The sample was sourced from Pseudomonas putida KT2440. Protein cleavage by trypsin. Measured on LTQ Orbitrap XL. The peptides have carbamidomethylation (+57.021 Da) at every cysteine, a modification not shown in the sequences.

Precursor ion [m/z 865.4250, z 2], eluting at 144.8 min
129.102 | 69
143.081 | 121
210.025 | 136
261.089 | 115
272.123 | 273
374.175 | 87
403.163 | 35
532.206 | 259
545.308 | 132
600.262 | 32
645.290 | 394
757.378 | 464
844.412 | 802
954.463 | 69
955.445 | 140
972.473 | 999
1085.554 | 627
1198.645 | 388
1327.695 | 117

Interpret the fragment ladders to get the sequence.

Precursor (2+) at m/z 865.4250: neutral mass 1728.835 Da.

y ions read from the C-terminal end; the starting point is water plus a proton (19.018):
y? 545.308: +526.290 = a gap, left open
y? 757.378: +212.070 = a gap that fits D + P (order open)
y? 844.412: +87.034 = S
y? 972.473: +128.061 = Q
y? 1085.554: +113.081 = L/I
y? 1198.645: +113.091 = L/I
y? 1327.695: +129.050 = E
Last y ion to whole peptide (MH+): 402.15 = a gap, left open

The b-ion series, read from the N-terminus, with a start of 1.007 (one proton):
b2 143.081: +142.074 = maybe A + A
b3 272.123: +129.042 = E
b4 403.163: +131.040 = M
b5 532.206: +129.043 = E
b6 645.290: +113.084 = L/I

Partial sequence: {142.074}EMELLQS{212.070}{526.290}. L is written for L/I.

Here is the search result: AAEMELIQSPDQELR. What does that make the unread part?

AA weighs 142.074, for the gap of 142.074.
PD weighs 212.080, for the gap of 212.070.
QELR weighs 526.286, for the gap of 526.290.
Total: 1728.835 Da calculated, 1728.835 Da from the precursor.

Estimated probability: 0.99
Peaks accounted for:
545.308  y(4)
757.378  y(6)
844.412  y(7)
972.473  y(8)
1085.554  y(9)
1198.645  y(10)
1327.695  y(11)
143.081  b(2)
272.123  b(3)
403.163  b(4)
532.206  b(5)
645.290  b(6)
954.463  y(8)-H2O
955.445  b(9)-H2O
261.089  EM internal
374.175  MEL internal